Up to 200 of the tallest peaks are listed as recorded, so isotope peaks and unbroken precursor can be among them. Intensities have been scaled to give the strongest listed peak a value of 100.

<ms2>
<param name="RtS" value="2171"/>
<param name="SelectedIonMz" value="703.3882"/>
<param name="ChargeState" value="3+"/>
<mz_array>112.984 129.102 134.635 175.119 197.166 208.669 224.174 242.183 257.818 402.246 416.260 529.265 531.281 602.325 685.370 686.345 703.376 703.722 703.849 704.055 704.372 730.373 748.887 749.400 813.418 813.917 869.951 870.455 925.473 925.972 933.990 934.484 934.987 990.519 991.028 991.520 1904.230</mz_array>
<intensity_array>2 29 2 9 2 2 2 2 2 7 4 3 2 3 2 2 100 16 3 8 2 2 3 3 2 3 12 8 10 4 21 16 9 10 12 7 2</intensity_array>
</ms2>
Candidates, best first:
#1 KLQLERPVSPETQADLQR: confident
Molecular formula: C90H154N28O30
Calculated mass: 2107.1386 Da
Precursor error: +2.0 ppm
Source protein: NHS-like protein 3 (NHSL3, Q9P206)
Location: 921-938
Organism: Homo sapiens
Measured neutral mass: 2107.143 Da
Matched peaks: y1 175.119, y3 416.260, y4 531.281, y5 602.325, y6 730.373, y9++ 529.265, y13++ 748.887, y14++ 813.418, y15++ 869.951, y16++ 933.990, y17++ 990.519, b2 242.183, y16-NH3++ 925.473, b2-H2O 224.174, y14++ isotope 813.917, y15++ isotope 870.455, y16-NH3++ isotope 925.972, y16++ isotope 934.484, y16++ 2nd isotope 934.987, y17++ isotope 991.028

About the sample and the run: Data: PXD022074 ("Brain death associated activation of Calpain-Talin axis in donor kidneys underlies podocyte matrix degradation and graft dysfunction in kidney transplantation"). The biological material was derived from Homo sapiens. The sample: run type: fraction series; material: kidney cortex biopsy, pooled; fraction: gel slice 06. For digestion, trypsin was used. The spectra were recorded on Q Exactive HF.